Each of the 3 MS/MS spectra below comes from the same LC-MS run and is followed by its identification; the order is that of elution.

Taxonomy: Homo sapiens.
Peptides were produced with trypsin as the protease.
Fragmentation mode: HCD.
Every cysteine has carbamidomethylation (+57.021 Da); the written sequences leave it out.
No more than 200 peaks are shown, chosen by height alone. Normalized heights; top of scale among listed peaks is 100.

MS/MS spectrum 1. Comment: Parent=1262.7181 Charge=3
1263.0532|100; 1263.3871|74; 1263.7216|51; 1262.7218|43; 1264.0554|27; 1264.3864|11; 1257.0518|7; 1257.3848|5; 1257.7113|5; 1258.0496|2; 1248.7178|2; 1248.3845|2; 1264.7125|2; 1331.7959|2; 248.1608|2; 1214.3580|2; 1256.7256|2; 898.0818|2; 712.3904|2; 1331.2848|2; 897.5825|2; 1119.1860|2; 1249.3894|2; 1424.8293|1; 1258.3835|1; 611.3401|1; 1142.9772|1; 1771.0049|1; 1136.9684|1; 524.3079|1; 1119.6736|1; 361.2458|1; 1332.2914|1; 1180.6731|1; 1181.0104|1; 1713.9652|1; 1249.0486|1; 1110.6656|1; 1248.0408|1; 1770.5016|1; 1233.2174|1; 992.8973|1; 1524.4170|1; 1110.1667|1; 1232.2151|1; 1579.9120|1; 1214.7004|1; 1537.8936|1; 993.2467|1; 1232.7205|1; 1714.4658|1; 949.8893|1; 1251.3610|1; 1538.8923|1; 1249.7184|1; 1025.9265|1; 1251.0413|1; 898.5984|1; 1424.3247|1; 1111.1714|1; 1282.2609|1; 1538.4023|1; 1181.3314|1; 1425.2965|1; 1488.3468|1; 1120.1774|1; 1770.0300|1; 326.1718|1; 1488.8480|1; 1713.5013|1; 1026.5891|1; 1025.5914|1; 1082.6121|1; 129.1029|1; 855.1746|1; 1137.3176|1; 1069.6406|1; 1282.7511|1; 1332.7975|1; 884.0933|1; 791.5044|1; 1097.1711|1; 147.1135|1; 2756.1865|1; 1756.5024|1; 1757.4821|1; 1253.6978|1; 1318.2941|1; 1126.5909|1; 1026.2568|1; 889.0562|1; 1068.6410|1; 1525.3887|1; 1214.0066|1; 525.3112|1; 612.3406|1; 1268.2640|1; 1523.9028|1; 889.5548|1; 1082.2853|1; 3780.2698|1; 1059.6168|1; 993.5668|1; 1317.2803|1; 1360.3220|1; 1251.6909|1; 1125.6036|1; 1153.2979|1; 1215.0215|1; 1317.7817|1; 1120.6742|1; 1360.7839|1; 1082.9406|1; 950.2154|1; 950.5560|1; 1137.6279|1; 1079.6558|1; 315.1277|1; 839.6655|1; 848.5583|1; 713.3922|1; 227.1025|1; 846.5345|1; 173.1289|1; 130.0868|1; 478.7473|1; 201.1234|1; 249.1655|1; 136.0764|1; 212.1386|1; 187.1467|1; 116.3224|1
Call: TVIPRKVVGKFSIRLVPNMTPEVVGEQVTSYLTK
How sure: strong, 90%
Modified residues: none; Molecular formula: C172H289N45O48S; Theoretical neutral mass: 3785.1277 Da; Mass error: +1.2 ppm; Explained intensity: 78%
Fragment ions:
- y1, 147.1135
- y2, 248.1608
- y3, 361.2458
- y4, 524.3079
- y5, 611.3401
- y6, 712.3904
- b2, 201.1234
- b14(2+), 791.5044
- b16(2+), 897.5825
- b19(2+), 1068.6410
- b20(2+), 1119.1860
- b22(2+), 1232.2151
- b24(2+), 1331.2848
- b26(2+), 1424.3247
- b27(2+), 1488.3468
- b28(2+), 1537.8936
- y1-18, 129.1029
- y1-17, 130.0868
- b16-17(2+), 889.0562
- b20-18(2+), 1110.1667
- b29-17(2+), 1579.9120
- a2, 173.1289
- p-18(3+), 1256.7256
- p-17(3+), 1257.0518
- p(3+), 1262.7218
- int(PE), 227.1025
- int(PEV), 326.1718
- immonium Y, 136.0764
- y2 13C, 249.1655
- y4 13C, 525.3112
- y5 13C, 612.3406
- y6 13C, 713.3922
- b16-17(2+) 13C, 889.5548
- b16(2+) 13C, 898.0818
- b20-18(2+) 13C, 1110.6656
- b20-18(2+) 13C2, 1111.1714
- b22(2+) 13C, 1232.7205
- b22(2+) 13C2, 1233.2174
- p-17(3+) 13C, 1257.3848
- p-17(3+) 13C2, 1257.7113
- p-17(3+) 13C3, 1258.0496
- p(3+) 13C, 1263.0532
- p(3+) 13C2, 1263.3871
- p(3+) 13C3, 1263.7216
- b24(2+) 13C, 1331.7959
- b24(2+) 13C2, 1332.2914
- b24(2+) 13C3, 1332.7975
- b26(2+) 13C, 1424.8293
- b27(2+) 13C, 1488.8480
- b28(2+) 13C, 1538.4023
- b28(2+) 13C2, 1538.8923

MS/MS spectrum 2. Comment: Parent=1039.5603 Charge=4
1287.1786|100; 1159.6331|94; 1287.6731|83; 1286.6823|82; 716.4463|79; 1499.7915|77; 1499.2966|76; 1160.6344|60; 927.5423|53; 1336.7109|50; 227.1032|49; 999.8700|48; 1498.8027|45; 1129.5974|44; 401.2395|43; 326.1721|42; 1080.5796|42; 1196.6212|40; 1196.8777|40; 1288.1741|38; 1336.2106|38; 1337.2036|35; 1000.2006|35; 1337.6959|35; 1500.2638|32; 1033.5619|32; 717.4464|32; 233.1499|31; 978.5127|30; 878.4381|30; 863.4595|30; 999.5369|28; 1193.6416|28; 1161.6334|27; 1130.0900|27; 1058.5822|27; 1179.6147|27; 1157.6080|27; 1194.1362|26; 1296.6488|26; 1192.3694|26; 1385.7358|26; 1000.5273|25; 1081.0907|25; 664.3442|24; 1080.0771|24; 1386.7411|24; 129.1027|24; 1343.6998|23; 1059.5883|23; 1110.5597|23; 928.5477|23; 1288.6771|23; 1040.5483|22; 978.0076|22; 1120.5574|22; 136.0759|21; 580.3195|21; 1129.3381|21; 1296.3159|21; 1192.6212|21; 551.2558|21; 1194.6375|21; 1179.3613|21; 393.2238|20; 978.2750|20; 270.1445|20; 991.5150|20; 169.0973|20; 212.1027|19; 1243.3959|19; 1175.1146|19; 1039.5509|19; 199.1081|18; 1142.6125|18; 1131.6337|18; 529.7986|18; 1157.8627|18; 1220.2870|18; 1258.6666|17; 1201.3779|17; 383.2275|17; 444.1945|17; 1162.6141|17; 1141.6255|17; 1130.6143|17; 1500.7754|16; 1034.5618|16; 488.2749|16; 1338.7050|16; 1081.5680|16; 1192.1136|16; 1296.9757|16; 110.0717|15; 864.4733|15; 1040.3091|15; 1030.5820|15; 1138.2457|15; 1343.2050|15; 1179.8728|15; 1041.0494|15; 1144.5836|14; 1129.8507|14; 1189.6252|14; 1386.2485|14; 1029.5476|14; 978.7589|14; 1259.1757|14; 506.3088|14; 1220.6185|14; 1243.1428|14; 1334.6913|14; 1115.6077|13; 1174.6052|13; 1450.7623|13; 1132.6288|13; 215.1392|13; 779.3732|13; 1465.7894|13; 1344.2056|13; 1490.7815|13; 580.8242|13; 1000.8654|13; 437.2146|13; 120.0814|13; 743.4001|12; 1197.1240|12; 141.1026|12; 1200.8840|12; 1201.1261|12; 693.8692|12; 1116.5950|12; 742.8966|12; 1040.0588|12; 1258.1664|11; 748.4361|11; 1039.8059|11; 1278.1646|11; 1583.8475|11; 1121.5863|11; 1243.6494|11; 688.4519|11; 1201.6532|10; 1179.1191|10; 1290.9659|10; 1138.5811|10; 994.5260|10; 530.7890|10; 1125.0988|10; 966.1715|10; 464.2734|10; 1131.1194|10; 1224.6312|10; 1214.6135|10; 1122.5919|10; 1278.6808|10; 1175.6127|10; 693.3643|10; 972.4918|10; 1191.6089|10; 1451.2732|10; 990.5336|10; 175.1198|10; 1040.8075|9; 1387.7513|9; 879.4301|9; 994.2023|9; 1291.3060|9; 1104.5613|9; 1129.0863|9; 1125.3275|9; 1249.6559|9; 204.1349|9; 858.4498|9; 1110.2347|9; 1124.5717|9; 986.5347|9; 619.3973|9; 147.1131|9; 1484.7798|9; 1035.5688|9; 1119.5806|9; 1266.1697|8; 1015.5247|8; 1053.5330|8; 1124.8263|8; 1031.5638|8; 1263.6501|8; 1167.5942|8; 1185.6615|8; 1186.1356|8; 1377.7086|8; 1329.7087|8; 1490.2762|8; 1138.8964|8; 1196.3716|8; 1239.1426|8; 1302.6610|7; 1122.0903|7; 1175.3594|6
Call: FSIRLVPNMTPEVVGEQVTSYLTKKFAELRSPNEFK
How sure: strong, 90%
Modified residues: none; Molecular formula: C189H300N48O55S; Theoretical neutral mass: 4154.1874 Da; Mass error: +5.9 ppm; Explained intensity: 52%
Fragment ions:
- y1, 147.1131
- y8, 990.5336
- y9, 1119.5806
- y12, 1465.7894
- y17(2+), 1029.5476
- y18(2+), 1080.0771
- y19(2+), 1129.5974
- y20(2+), 1193.6416
- y21(2+), 1258.1664
- y22(2+), 1286.6823
- y23(2+), 1336.2106
- y26(2+), 1498.8027
- y26(3+), 999.5369
- b6, 716.4463
- b8, 927.5423
- b8(2+), 464.2734
- b9, 1058.5822
- b9(2+), 529.7986
- b10, 1159.6331
- b10(2+), 580.3195
- b12, 1385.7358
- b12(2+), 693.3643
- b13, 1484.7798
- b13(2+), 742.8966
- b14, 1583.8475
- b21(2+), 1174.6052
- y1-18, 129.1027
- y21-17(2+), 1249.6559
- y22-17(2+), 1278.1646
- y26-17(2+), 1490.2762
- b10-18, 1141.6255
- b10-17, 1142.6125
- a6, 688.4519
- a9, 1030.5820
- a10, 1131.6337
- p(4+), 1039.5509
- int(PEV), 326.1721
- int(PNMT), 444.1945
- immonium F, 120.0814
- immonium Y, 136.0759
- b10(2+) 13C, 580.8242
- b12(2+) 13C, 693.8692
- b6 13C, 717.4464
- b13(2+) 13C, 743.4001
- b8 13C, 928.5477
- y26(3+) 13C, 999.8700
- y26(3+) 13C2, 1000.2006
- y26(3+) 13C3, 1000.5273
- p(4+) 13C, 1039.8059
- p(4+) 13C2, 1040.0588
- p(4+) 13C3, 1040.3091
- b9 13C, 1059.5883
- y18(2+) 13C, 1080.5796
- y18(2+) 13C2, 1081.0907
- y19(2+) 13C, 1130.0900
- a10 13C, 1132.6288
- b10 13C, 1160.6344
- b10 13C2, 1161.6334
- b21(2+) 13C, 1175.1146
- b21(2+) 13C2, 1175.6127
- y20(2+) 13C, 1194.1362
- y20(2+) 13C2, 1194.6375
- y21(2+) 13C, 1258.6666
- y21(2+) 13C2, 1259.1757
- y22(2+) 13C, 1287.1786
- y22(2+) 13C2, 1287.6731
- y22(2+) 13C3, 1288.1741
- y23(2+) 13C, 1336.7109
- y23(2+) 13C2, 1337.2036
- y23(2+) 13C3, 1337.6959
- b12 13C, 1386.7411
- b12 13C2, 1387.7513
- y26-17(2+) 13C, 1490.7815
- y26(2+) 13C, 1499.2966
- y26(2+) 13C2, 1499.7915

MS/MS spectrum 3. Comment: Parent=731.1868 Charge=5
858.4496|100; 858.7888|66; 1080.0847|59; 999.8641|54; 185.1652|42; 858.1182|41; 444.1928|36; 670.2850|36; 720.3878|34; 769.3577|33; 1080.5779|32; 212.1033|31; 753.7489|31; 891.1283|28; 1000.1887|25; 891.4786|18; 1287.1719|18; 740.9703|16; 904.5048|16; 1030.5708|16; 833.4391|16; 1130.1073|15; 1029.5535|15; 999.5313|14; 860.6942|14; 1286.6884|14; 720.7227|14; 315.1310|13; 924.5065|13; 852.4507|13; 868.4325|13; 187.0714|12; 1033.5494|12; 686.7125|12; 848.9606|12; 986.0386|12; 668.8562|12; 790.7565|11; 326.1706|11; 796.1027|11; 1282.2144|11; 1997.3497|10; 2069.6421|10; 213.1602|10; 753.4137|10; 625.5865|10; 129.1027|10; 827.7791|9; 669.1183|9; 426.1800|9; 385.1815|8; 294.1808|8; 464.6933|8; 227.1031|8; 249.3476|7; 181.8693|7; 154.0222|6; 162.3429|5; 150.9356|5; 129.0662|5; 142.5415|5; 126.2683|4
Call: LVPNMTPEVVGEQVTSYLTKKFAELRSPNEFK
How sure: strong, 90%
Modified residues: none; Molecular formula: C165H263N41O50S; Theoretical neutral mass: 3650.9018 Da; Mass error: -1.1 ppm; Explained intensity: 55%
Fragment ions:
- y2, 294.1808
- y15(2+), 904.5048
- y16(2+), 986.0386
- y17(2+), 1029.5535
- y17(3+), 686.7125
- y18(2+), 1080.0847
- y18(3+), 720.3878
- y19(3+), 753.4137
- y20(3+), 796.1027
- y22(2+), 1286.6884
- y22(3+), 858.1182
- y23(3+), 891.1283
- y26(3+), 999.5313
- b2, 213.1602
- y1-18, 129.1027
- a2, 185.1652
- int(GEQ), 315.1310
- int(PEV), 326.1706
- int(PNMT), 444.1928
- int(PNMTPE), 670.2850
- y18(3+) 13C, 720.7227
- y22(3+) 13C, 858.4496
- y22(3+) 13C2, 858.7888
- y18(2+) 13C, 1080.5779